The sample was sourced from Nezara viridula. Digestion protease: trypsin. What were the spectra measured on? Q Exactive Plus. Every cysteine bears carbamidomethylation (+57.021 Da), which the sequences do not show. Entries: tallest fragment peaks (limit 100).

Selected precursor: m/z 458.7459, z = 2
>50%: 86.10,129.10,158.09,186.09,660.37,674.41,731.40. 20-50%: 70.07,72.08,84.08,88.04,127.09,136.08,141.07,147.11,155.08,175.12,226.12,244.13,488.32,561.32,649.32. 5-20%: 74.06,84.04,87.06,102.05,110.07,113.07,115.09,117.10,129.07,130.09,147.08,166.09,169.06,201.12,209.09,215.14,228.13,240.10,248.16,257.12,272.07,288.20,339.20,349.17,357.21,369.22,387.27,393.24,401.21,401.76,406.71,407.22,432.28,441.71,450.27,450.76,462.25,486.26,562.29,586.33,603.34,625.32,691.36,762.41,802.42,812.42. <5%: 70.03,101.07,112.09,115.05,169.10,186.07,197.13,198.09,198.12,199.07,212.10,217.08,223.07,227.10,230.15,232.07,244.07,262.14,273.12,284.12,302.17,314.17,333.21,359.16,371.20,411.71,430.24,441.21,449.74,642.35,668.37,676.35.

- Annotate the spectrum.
  y_1 +R: 175.12
y_2 +L: 288.20
y_3 +V: 387.27
y_4 +T: 488.32
y_5 +D: 603.34
y_5^2: 302.17
y_6 +G: 660.37
y_7 +A: 731.40
b_2 +NA: 186.09
b_3 +A: 257.12
y_6-H2O: 642.35
b_2-NH3: 169.06
b_3-NH3: 240.10
a_1: 87.06
a_2: 158.09
parent-H2O^2: 449.74
Imm-V: 72.08
Imm-T: 74.06
Imm-L/I: 86.10
Imm-D: 88.04
Imm-R-NH3: 112.09

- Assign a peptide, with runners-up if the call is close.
  NAAGDTVLR
Probability: 99%

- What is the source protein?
  Phospholipid scramblase (NEZAVI_LOCUS15548, A0A9P0HTD5), residues 273 to 281.